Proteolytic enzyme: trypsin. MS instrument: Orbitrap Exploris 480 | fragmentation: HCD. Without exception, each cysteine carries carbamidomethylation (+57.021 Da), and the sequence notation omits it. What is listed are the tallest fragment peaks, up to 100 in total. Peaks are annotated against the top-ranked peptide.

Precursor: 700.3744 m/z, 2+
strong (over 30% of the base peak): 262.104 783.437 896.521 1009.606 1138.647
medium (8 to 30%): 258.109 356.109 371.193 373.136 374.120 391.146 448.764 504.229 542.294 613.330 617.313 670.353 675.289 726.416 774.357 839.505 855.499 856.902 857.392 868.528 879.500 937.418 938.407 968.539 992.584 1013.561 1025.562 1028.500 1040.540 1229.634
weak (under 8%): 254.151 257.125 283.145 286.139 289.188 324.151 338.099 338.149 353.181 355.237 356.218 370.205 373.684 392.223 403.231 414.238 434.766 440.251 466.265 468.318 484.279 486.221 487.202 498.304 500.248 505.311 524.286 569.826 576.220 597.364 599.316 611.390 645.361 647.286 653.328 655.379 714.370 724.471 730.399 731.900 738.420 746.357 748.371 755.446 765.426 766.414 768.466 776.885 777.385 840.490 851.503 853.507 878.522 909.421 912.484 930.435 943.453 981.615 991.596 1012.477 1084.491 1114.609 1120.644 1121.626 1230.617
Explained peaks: 286.14 -> b(3); 414.24 -> y(7)(2+); 599.32 -> y(5)-18; 617.31 -> y(5); 670.35 -> b(7); 730.40 -> y(6); 765.43 -> b(8)-18; 783.44 -> b(8); 912.48 -> b(9); 1114.61 -> y(10)
Interpretation: DGLISSPIEELAR
Estimated probability: 90%
Theoretical neutral mass: 1398.7355 Da; Backbone bonds with an ion: 5 of 12; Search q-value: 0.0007; Measured neutral mass: 1398.734 Da; Residues whose order the peaks leave open: D1-L3, I4-S6, E10-R13
Likely co-fragmented peptide: SCGRDVVYFCADDTHGTPIELNAAK, 4+, precursor 699.82. Ions: 289.19 -> y(3); 403.23 -> y(4); 576.22 -> b(5); 645.36 -> y(6); 675.29 -> b(6); 774.36 -> b(7); 855.50 -> y(8); 937.42 -> b(8); 1013.56 -> y(10); 1084.49 -> b(9)